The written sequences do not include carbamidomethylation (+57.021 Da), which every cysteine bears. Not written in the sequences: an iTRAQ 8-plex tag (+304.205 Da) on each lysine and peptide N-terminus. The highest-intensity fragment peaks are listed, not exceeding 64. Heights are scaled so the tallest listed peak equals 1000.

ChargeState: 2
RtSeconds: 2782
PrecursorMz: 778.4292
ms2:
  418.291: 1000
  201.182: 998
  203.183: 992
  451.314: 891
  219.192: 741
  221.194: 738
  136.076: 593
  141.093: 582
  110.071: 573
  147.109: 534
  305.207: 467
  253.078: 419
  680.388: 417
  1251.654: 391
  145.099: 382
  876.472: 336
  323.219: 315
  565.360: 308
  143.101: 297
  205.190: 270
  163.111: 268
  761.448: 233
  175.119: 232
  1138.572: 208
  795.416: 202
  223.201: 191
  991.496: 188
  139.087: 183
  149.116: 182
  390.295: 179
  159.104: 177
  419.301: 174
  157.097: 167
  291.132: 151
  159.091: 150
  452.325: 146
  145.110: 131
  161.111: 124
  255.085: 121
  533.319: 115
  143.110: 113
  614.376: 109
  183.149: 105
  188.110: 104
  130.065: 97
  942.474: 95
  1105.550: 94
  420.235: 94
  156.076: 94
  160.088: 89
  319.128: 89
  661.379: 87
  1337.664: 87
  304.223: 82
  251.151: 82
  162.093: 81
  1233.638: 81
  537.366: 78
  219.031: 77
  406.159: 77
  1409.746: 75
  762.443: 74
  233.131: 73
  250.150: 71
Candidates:
1. LFN(+0.98)DFYK (prob. 99%)
Modified residues: deamidation on N3
Monoisotopic mass: 1554.8544 Da
Source protein: lysozyme (C7M84_018412, A0A3R7Q3Q0)
Position in protein: 40-46
Protein's organism: Penaeus vannamei
Measured neutral mass: 1554.844 Da
Residues the ladder does not order: none
Peaks accounted for: 136.076 [imm Y] | 390.295 [a1] | 418.291 [b1] | 451.314 [y1] | 537.366 [a2] | 565.360 [b2] | 614.376 [y2] | 680.388 [b3] | 761.448 [y3] | 795.416 [b4] | 876.472 [y4] | 942.474 [b5] | 991.496 [y5] | 1105.550 [b6] | 1138.572 [y6]

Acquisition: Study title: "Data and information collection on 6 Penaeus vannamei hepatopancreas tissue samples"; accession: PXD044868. Sample organism: Penaeus vannamei. Sample details: material: hepatopancreas; treatment: white spot syndrome virus infection; time: 12 h post infection. Enzyme used for proteolysis: trypsin. Instrument = Q Exactive HF.